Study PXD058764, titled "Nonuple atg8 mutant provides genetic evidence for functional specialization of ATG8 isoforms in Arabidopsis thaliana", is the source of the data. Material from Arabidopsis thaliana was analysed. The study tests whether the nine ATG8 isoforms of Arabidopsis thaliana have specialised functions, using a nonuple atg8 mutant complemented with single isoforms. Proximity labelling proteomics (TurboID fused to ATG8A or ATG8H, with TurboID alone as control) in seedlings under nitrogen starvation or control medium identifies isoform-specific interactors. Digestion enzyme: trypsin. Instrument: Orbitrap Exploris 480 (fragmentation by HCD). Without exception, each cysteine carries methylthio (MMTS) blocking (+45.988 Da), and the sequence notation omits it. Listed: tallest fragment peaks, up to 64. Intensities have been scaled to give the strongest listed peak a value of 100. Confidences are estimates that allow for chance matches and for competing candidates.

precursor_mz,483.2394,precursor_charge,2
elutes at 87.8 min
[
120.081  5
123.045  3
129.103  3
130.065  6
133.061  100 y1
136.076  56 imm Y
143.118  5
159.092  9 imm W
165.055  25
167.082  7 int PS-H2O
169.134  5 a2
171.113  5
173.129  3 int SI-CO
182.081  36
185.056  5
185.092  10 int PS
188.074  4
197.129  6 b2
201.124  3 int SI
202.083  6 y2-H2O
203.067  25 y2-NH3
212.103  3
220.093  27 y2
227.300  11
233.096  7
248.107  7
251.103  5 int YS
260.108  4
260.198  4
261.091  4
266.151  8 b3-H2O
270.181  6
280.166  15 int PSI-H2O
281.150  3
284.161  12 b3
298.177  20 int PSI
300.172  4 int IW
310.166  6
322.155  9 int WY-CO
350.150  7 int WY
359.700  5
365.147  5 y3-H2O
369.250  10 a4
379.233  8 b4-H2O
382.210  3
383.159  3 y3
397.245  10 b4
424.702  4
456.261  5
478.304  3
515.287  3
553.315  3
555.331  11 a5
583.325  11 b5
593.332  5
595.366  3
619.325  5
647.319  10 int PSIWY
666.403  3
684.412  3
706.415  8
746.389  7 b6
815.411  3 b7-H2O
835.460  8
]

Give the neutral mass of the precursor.
964.464 Da. Working: subtract the proton mass 1.00728 from the m/z, then multiply by 2.

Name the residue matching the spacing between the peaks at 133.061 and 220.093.
The distance between the peaks is 87.032, which fits the residue mass of serine (S), 87.032.

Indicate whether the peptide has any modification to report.
Negative.

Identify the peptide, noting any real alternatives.
VPSIWYSN [firm, 99%]